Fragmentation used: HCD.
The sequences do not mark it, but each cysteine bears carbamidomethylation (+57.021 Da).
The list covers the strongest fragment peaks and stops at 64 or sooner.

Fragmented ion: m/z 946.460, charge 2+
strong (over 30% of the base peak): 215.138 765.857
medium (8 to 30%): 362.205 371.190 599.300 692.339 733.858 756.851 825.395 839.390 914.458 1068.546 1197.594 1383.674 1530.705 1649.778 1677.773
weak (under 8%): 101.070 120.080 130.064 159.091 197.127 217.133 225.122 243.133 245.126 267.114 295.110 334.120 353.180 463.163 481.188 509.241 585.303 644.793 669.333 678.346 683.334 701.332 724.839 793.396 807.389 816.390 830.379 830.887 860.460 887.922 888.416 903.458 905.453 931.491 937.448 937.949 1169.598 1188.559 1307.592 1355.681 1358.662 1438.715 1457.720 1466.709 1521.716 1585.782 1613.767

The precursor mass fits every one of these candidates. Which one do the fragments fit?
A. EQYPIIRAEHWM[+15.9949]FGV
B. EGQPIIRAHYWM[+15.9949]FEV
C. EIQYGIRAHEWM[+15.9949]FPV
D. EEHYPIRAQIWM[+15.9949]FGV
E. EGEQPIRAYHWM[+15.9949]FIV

C

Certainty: near certain, 99%
Fragment annotation:
215.138	y_2
362.205	y_3
509.241	y_4
1188.559	y_9
1358.662	y_11
1521.716	y_12
1649.778	y_13
825.395	y_13(2+)
243.133	b_2
371.190	b_3
860.460	b_7
931.491	b_8
1068.546	b_9
1197.594	b_10
599.300	b_10(2+)
1383.674	b_11
692.339	b_11(2+)
1530.705	b_12
765.857	b_12(2+)
1677.773	b_13
839.390	b_13(2+)
887.922	b_14(2+)
197.127	y_2-H2O
1457.720	y_12-CH4SO
1585.782	y_13-CH4SO
793.396	y_13-CH4SO(2+)
816.390	y_13-H2O(2+)
225.122	b_2-H2O
353.180	b_3-H2O
683.334	b_11-H2O(2+)
1466.709	b_12-CH4SO
756.851	b_12-H2O(2+)
1613.767	b_13-CH4SO
830.379	b_13-H2O(2+)
1169.598	a_10
1355.681	a_11
914.458	prec-CH4SO(2+)
937.448	prec-H2O(2+)
937.949	prec-NH3(2+)
217.133	internal FP-CO
245.126	internal FP
267.114	internal M[+15.9949]F-CO
295.110	internal M[+15.9949]F
334.120	internal WM[+15.9949]
463.163	internal EWM[+15.9949]
481.188	internal WM[+15.9949]F
101.070	immonium Q
120.080	immonium F
159.091	immonium W
830.887	b_13-H2O(2+) 13C